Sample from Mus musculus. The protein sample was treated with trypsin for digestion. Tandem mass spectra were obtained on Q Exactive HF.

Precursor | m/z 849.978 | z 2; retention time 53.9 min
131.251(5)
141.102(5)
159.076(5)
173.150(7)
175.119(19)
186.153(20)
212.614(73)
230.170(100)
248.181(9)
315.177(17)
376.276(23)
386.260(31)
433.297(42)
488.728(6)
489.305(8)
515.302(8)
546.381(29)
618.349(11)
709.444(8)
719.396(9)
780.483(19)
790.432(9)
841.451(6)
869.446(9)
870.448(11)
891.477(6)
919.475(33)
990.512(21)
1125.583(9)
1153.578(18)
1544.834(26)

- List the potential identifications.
  MK[+229.1629]ETAEAYLGK[+229.1629]
Assignment confidence: 99%

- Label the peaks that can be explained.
  - 230.170: tag ion
- 433.297: y2
- 919.475: b6
- 546.381: y3
- 376.276: y1
- 990.512: b7
- 780.483: y5
- 1153.578: b8
- 618.349: b3
- 1125.583: a8
- 790.432: b5
- 719.396: b4
- 489.305: b2
- 709.444: y4
- 891.477: a6

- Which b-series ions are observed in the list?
  b2, b3, b4, b5, b6, b7 and b8.